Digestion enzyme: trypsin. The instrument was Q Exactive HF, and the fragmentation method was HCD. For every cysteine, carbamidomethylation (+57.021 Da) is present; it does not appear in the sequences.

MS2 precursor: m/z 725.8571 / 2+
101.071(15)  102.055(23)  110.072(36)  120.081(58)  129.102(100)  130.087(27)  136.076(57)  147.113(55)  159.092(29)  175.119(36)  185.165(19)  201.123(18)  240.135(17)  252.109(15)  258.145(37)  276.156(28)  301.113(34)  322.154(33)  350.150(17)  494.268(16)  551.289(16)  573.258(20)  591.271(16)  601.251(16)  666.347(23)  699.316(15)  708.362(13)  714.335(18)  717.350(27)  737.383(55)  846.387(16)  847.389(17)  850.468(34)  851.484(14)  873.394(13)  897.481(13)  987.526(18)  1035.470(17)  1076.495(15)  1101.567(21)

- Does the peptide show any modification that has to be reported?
  No, there is none to report.

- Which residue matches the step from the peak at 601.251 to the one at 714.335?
  A difference of 113.084 is observed; it matches leucine or isoleucine (L/I), residue mass 113.084.

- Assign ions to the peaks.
  - y1 +K, 147.113
- y2 +E, 276.156
- y6, 666.347
- y7 +A, 737.383
- y8 +I, 850.468
- y9 +H, 987.526
- y9^2, 494.268
- y10 +N, 1101.567
- y10^2, 551.289
- b2 +WY, 350.150
- b4 +NH, 601.251
- b5 +I, 714.335
- b9, 1076.495
- y1-H2O, 129.102
- y1-NH3, 130.087
- y2-H2O, 258.145
- a2, 322.154
- a4, 573.258
- p-NH3^2, 717.350
- NH internal, 252.109
- immonium E, 102.055
- immonium H, 110.072
- immonium F, 120.081
- immonium Y, 136.076
- immonium W, 159.092

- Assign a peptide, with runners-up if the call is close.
  WYNHIASFGVEK (0.99)

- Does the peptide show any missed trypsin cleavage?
  Zero missed sites.

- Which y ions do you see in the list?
  y1, y2, y6, y7, y8, y9 and y10.

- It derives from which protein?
  Elongation factor 1-beta (pdam_00004461, A0A3M6URP3, Pocillopora damicornis), residues 55 to 66; it is shared, with other genes numbering 1.

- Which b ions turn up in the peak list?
  b2, b4, b5 and b9.